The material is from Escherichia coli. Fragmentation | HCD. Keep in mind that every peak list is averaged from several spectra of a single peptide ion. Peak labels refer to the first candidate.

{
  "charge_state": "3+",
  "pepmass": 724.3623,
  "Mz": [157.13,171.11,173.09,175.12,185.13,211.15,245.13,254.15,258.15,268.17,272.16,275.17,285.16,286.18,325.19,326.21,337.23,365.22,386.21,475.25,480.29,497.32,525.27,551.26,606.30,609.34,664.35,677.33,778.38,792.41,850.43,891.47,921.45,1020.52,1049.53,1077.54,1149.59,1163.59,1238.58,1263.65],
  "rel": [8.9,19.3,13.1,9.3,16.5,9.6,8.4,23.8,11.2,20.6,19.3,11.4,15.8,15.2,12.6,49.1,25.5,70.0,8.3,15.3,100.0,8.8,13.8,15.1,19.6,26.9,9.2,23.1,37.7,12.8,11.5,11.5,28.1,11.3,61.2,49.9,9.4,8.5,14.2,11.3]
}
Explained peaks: y7 = 778.38, b3-H2O = 254.15, y6 = 677.33, int LTA-H2O = 268.17, y5 = 606.30, b3 = 272.16, b2 = 171.11, y4 = 475.25, int LTA = 286.18, y11 = 1238.58, b4-H2O = 325.19, y8 = 891.47, y15++ = 850.43, y2 = 275.17, y2-NH3 = 258.15, b11 = 1149.59, y3-H2O = 386.21
Call: GLTAEGLYKTDMLTAMAEQK
Estimated confidence: 0.99
Other candidates: nothing close
Mods: none | Theoretical neutral mass: 2170.0650 Da | Explained intensity: 33% | Bonds covered: 11 of 19 | Protein match: HTH-type transcriptional regulator UlaR (ulaR, P0A9W0) | Position in protein: 174-193 | Protein's organism: Escherichia coli